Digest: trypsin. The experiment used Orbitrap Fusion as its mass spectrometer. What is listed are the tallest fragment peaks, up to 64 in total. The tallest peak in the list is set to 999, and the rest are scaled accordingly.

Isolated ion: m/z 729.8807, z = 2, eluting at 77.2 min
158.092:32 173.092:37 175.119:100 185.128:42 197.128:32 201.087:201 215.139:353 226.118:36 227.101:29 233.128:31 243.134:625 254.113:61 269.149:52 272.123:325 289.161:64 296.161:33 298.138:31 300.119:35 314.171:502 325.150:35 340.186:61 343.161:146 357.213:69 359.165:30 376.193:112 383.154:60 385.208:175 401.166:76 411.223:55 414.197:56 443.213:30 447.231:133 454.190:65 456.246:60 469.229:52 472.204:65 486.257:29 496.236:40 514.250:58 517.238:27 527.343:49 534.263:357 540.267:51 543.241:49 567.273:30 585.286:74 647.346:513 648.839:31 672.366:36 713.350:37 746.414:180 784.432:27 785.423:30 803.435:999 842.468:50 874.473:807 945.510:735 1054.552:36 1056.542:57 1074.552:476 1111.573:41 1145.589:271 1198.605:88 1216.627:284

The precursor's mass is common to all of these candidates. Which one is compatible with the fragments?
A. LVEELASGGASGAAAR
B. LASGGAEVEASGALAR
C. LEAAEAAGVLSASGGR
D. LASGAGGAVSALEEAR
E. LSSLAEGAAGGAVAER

C: LEAAEAAGVLSASGGR. How many b and y ions match? 1 for A, 2 for B, 19 for C, 4 for D and 1 for E.

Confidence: very strong
Fragment assignments: 158.092: y1-NH3 | 173.092: EA-CO internal | 175.119: y1 | 201.087: EA internal | 215.139: a2 | 243.134: b2 | 254.113: EAA-H2O internal | 272.123: EAA internal | 289.161: y3 | 296.161: b3-H2O | 314.171: b3 | 343.161: AAEA internal | 357.213: a4 | 359.165: y4-NH3 | 376.193: y4 | 385.208: b4 | 401.166: EAAE internal | 447.231: y5 | 486.257: a5 | 496.236: b5-H2O | 514.250: b5 | 517.238: y6-NH3 | 534.263: y6 | 567.273: b6-H2O | 585.286: b6 | 647.346: y7 | 713.350: b8 | 746.414: y8 | 785.423: y9-H2O | 803.435: y9 | 874.473: y10 | 945.510: y11 | 1056.542: y12-H2O | 1074.552: y12 | 1145.589: y13 | 1198.605: y14-H2O | 1216.627: y14